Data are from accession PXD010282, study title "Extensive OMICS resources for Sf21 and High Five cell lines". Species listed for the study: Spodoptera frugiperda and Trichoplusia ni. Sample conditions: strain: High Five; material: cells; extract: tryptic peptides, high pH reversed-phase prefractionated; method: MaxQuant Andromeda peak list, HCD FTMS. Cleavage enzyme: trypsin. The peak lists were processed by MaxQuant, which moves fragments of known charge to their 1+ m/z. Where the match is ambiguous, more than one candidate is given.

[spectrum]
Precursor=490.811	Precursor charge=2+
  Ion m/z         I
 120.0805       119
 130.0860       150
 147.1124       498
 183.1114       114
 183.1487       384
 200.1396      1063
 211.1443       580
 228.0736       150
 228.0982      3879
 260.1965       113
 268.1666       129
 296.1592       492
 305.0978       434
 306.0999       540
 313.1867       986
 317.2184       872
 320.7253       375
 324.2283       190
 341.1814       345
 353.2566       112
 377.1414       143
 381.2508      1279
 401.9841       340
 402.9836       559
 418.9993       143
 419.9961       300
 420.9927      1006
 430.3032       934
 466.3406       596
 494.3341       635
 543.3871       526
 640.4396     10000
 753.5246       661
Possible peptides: {"(ac)-ANIPLLGIK": "very strong"}
Modified residues: acetylation on the N-terminus; Elemental formula: C46H81N11O12; Monoisotopic mass: 979.6066 Da; Intensity explained: 78%; Bond coverage: 7 of 8; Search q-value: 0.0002; Source protein: NADH dehydrogenase [ubiquinone] 1 beta subcomplex subunit 9 (LOC113494176, A0A7E5VIU1); Location: 2-10; Organism: Trichoplusia ni; Precursor neutral mass: 979.607 Da
Assigned peaks: 147.11 y_1, 260.20 y_2, 317.22 y_3, 430.30 y_4, 543.39 y_5, 640.44 y_6, 320.73 y_6++, 753.52 y_7, 228.10 b_2, 341.18 b_3, 130.09 y_1-NH3, 313.19 a_3, 183.15 IP-CO internal, 211.14 IP internal, 324.23 IPL internal, 381.25 PLLG internal, 494.33 PLLGI internal